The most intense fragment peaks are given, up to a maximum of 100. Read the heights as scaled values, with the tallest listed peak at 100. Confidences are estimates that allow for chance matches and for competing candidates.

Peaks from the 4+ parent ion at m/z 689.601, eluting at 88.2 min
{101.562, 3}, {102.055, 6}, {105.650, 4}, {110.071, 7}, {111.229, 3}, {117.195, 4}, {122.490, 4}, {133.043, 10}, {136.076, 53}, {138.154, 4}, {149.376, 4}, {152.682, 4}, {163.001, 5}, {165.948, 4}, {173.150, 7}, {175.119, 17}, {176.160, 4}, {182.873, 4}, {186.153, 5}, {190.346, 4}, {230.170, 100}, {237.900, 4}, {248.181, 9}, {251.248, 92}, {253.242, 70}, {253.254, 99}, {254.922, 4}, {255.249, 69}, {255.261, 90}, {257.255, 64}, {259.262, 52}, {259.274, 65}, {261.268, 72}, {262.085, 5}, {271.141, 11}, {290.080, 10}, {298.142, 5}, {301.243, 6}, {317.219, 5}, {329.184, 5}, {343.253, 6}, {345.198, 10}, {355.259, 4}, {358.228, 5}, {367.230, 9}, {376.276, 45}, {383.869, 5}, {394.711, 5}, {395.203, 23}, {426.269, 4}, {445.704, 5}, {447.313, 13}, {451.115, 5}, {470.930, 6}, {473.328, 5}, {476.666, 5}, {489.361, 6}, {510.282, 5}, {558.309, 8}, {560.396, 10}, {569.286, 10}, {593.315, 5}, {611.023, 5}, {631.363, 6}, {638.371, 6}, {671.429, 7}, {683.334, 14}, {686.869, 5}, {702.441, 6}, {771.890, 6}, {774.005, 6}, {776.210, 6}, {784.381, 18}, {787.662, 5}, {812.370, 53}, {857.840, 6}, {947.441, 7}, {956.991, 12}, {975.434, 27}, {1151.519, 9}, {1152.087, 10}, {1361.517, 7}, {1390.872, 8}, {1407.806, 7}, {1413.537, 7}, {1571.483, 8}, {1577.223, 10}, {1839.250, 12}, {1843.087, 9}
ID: (+229.16)-HSDGGEYVC(+57.02)EVTDGK(+229.16)DTAK(+229.16)
P(correct): 90%
Other possibilities: none
Calculated mass: 2754.3739 Da
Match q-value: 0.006
From protein: Obscurin-RhoGEF (MGAL_10B050380, A0A8B6D3Z8)
Position in protein: 1929-1947
Protein's organism: Mytilus galloprovincialis
Observed mass: 2754.375 Da
Ions assigned:
mz,ion
230.170,tag ion
812.370,b6
136.076,Imm-Y
376.276,y1
975.434,b7
784.381,a6
683.334,b5
447.313,y2
133.043,Imm-C(cam)
569.286,b3
367.230,b1
110.071,Imm-H
947.441,a7
102.055,Imm-E
638.371,y8-18(2+)
426.269,a2

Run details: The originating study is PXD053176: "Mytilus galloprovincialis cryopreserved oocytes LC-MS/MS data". The analysed material came from Mytilus galloprovincialis. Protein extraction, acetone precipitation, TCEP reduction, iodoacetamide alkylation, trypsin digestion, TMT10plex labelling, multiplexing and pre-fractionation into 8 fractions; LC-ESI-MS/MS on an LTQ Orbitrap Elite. Protein digestion was performed with trypsin. Source instrument: LTQ Orbitrap Elite.